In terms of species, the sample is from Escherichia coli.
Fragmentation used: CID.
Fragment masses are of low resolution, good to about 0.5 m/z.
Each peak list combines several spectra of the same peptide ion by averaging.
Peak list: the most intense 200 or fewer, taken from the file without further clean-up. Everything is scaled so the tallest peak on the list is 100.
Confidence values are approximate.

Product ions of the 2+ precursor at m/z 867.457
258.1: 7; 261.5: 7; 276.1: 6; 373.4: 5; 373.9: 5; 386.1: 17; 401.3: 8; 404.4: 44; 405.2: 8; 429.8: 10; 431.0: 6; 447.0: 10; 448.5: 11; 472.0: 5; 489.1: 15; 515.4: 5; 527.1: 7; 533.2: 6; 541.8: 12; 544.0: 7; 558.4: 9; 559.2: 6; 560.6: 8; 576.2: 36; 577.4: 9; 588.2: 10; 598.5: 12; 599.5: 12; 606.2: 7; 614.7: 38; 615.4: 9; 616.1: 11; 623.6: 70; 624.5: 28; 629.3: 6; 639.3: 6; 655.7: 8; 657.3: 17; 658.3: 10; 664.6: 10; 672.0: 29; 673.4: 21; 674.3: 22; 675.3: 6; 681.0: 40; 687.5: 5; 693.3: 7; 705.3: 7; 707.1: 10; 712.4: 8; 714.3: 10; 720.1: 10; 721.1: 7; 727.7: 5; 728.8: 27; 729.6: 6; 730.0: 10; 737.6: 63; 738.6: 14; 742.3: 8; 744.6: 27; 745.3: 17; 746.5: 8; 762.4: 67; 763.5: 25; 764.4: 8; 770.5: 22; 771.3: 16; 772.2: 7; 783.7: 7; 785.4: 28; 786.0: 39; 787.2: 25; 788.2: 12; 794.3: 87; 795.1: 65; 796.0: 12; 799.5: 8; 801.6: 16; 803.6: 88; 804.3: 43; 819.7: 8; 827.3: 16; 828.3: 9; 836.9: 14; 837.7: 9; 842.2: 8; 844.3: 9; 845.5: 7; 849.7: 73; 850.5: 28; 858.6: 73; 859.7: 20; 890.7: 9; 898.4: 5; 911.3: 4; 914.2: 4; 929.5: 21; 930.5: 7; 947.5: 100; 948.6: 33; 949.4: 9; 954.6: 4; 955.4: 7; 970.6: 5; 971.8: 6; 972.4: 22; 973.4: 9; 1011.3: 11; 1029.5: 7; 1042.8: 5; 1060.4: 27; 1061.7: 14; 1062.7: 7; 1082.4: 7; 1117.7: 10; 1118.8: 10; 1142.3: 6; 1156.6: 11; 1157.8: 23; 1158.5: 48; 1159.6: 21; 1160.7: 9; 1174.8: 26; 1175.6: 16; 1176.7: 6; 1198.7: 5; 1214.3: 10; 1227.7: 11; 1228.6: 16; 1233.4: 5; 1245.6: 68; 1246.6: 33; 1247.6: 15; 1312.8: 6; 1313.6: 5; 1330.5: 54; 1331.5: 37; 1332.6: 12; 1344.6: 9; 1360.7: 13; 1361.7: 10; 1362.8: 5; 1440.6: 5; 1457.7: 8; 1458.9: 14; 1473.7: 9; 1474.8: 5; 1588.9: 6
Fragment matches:
y_2 +EK 276.1
y_3 +K 404.4
y_5 +GD 576.2
y_6 +E 705.3
y_7 +G 762.4
y_9 +GK 947.5
y_10 +L 1060.4
y_12 +AN 1245.6
y_12++ 623.6
y_13 +D 1360.7
y_13++ 681.0
y_14 +L 1473.7
y_14++ 737.6
b_4 489.1
b_6 +AN 674.3
b_8 +LG 844.3
b_9 +K 972.4
b_10 +G 1029.5
b_11 +E 1158.5
b_13 +GD 1330.5
b_14 +K 1458.9
y_2-H2O 258.1
y_7-NH3 745.3
y_11-H2O 1156.6
y_12-NH3 1228.6
b_6-NH3 657.3
b_7-NH3 770.5
b_8-NH3 827.3
b_9-H2O 954.6
b_9-NH3 955.4
b_12-NH3 1198.7
b_14-H2O 1440.6
y_15++ or b_15++ 794.3
precursor-H2O++ 858.6
y_3 isotope 405.2
b_6 isotope 675.3
y_7 isotope 763.5
b_8-NH3 isotope 828.3
y_9 isotope 948.6
b_9 isotope 973.4
b_11 isotope 1159.6
y_12 isotope 1246.6
b_13 isotope 1331.5
y_13 isotope 1361.7
y_14 isotope 1474.8
Sequence: FLLDANLGKGEGDKEK
Reliability: firm
Modified residues: none
Molecular formula: C76H124N20O26
Bond coverage: 11 of 15
From protein: Pyruvate kinase II (pykA, P21599)
Location: 94-109
Species: Escherichia coli
Order not shown by the fragments: F1-L2, A5-N6, G12-D13, E15-K16